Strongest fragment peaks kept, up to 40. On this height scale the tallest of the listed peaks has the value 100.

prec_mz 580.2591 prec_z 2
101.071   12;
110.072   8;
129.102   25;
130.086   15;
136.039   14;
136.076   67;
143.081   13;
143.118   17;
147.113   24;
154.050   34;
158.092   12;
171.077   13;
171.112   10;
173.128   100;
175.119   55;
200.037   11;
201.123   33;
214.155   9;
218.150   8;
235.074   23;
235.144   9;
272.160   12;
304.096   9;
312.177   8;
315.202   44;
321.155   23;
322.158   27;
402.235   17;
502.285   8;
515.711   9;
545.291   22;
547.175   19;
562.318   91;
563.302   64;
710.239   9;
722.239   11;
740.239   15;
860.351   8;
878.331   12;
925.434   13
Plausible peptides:
1) SM[Oxidation]SVYC[Propionamide]SPAK | leaning
Precursor neutral mass: 1158.504 Da
Ions assigned: 147.113 y1, 218.150 y2, 315.202 y3, 402.235 y4, 235.074 b2, 129.102 y1-H2O, 130.086 y1-NH3, 201.123 y2-NH3, 171.077 b2-CH4SO, 304.096 b3-H2O, 136.076 immonium Y

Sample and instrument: The origin of the sample is Mus musculus. Sample details: genotype: wild type; material: skeletal muscle; extract: integral membrane fraction (carbonate-extracted); time: adult. The sample was digested using trypsin.